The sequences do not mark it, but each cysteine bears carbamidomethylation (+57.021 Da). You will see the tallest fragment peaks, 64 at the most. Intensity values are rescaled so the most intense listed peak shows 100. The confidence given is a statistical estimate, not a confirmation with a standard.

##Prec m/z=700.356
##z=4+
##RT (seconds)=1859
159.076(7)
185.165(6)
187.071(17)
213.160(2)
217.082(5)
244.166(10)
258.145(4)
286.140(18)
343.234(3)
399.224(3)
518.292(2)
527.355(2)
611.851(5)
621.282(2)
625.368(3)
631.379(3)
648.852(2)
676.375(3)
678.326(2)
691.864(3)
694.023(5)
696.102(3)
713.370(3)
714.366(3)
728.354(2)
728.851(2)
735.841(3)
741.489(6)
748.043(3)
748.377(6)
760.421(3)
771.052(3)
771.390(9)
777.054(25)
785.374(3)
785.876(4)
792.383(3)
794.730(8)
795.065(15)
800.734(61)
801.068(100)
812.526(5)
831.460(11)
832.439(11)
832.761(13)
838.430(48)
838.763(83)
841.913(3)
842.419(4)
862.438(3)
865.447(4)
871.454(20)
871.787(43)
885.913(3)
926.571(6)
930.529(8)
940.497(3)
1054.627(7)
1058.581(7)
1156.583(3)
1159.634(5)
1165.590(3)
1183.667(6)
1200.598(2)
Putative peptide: GEVIASTFDRPAEEHTQVAELTIER
Certainty: 99%
Runners-up: none close
Matched intensity: 77% | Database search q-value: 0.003 | Species: Ferrimicrobium acidiphilum | Precursor neutral mass: 2797.395 Da | Residues whose order the peaks leave open: G1-E2, F8-E13, I23-R25
Assigned peaks: a(2) (159.08); internal-VI-28 (185.17); b(2) (187.07); internal-VI (213.16); a(3) (258.15); b(3) (286.14); b(4) (399.22); y(4) (518.29); y(5) (631.38); y(11)(2+) (648.85); prec-17(4+) (696.10); y(12)(2+) (713.37); y(18)(3+) (714.37); y(19)(3+) (748.04); y(19)(3+)+i (748.38); y(6) (760.42); y(20)(3+) (777.05); b(22)(3+) (794.73); b(22)(3+)+i (795.07); y(21)(3+) (800.73); y(21)(3+)+i (801.07); y(7) (831.46); y(22)(3+) (838.43); y(22)(3+)+i (838.76); y(23)(3+) (871.45); y(23)(3+)+i (871.79); y(8) (930.53); y(9) (1058.58); y(10) (1159.63); y(21)(2+) (1200.60)
Looks chimeric with: SEEGANATLALVPK/2 at m/z 700.37, with b(2) (217.08); y(2) (244.17); y(3) (343.23); y(5) (527.36); y(7) (741.49); y(8) (812.53); y(9) (926.57); y(11) (1054.63); b(12) (1156.58); y(12) (1183.67)

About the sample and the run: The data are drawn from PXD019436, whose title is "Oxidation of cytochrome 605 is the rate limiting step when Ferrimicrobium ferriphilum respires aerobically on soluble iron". The sample material stems from Ferrimicrobium acidiphilum DSM 19497. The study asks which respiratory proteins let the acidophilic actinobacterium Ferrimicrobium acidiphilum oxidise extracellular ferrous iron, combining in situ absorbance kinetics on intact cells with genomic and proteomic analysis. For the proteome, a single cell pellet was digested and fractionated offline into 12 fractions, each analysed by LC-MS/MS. Enzyme used for proteolysis: trypsin. Spectra were recorded on Orbitrap Fusion using HCD fragmentation.